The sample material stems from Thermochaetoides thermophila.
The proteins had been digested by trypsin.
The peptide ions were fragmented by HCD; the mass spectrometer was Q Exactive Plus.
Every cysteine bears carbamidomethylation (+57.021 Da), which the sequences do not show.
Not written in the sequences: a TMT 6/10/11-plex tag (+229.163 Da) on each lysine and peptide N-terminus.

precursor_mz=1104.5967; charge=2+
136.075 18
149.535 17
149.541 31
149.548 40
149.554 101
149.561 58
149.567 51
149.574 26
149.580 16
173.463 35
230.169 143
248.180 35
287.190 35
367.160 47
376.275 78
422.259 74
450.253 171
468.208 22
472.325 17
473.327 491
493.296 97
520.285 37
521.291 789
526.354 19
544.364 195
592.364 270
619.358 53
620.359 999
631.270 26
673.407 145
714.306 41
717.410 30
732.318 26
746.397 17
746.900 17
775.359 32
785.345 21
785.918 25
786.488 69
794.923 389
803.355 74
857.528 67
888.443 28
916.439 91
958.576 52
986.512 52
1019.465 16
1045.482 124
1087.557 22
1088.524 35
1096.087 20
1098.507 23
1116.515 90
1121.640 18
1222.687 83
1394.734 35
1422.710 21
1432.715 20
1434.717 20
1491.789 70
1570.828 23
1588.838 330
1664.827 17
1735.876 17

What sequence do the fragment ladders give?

The precursor ion (m/z 1104.5967, charge 2+) has a neutral mass of 2207.179 Da.

y ladder, starting at 19.018 for water plus a proton, read from the C-terminus:
y1 376.275: +357.257 = K(+229.16)
y2 473.327: +97.052 = P
y3 544.364: +71.037 = A
y4 673.407: +129.043 = E
y5 786.488: +113.081 = L/I
y6 857.528: +71.040 = A
y7 958.576: +101.048 = T
y8 1121.640: +163.064 = Y
y9 1222.687: +101.047 = T
y11 1394.734: +172.047 = a mass that would fit D + G
y12 1491.789: +97.055 = P
y13 1588.838: +97.049 = P
From the last y ion to the whole peptide (MH+): 619.35 = a gap (residues unknown)

Stepping through the b ions from the N-terminus, beginning from a proton (1.007):
b1 287.190: +286.183 = G with the terminal +229.16
b2 450.253: +163.063 = Y
b3 521.291: +71.038 = A
b4 620.359: +99.068 = V
b5 717.410: +97.051 = P
b 986.512: +269.102 = a gap (residues unknown)
b 1087.557: +101.045 = T
b 1422.710: +335.153 = a gap (residues unknown)
b 1664.827: +242.117 = a mass that would fit E + L/I, or N + Q
b 1735.876: +71.049 = A
Final b -> MH+ less water: 454.30 = a mass that would fit K(+229.16) + P

These steps get as far as GYAVPP{172.047}TYTALEAPK, leaving the gaps open. Read L as L or I.

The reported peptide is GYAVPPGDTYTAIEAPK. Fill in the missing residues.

172.047 Da is GD, whose residues add up to 172.048.
Calculated mass 2207.188 Da; observed 2207.179 Da.

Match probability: 99%
Explained peaks:
m/z 620.359: b4+
m/z 521.291: b3+
m/z 473.327: y2+
m/z 794.923: y13++
m/z 1588.838: y13+
m/z 592.364: a4+
m/z 544.364: y3+
m/z 450.253: b2+
m/z 673.407: y4+
m/z 230.169: tag ion
m/z 493.296: a3+
m/z 1222.687: y9+
m/z 376.275: y1+
m/z 422.259: a2+
m/z 1491.789: y12+
m/z 786.488: y5+
m/z 857.528: y6+
m/z 958.576: y7+
m/z 986.512: b8+
m/z 367.160: int PPGD
m/z 1394.734: y11+
m/z 287.190: b1+
m/z 717.410: b5+
m/z 631.270: int PPGDTY
m/z 785.918: y13-H2O++
m/z 1570.828: y13-H2O+
m/z 468.208: int PPGDT
m/z 1087.557: b9+
m/z 1422.710: b12+
m/z 1096.087: parent-NH3++
m/z 526.354: y3-H2O+
m/z 1121.640: y8+
m/z 136.075: Y immonium
m/z 746.900: y12++ M+1
m/z 746.397: y12++
m/z 1664.827: b14+
m/z 1735.876: b15+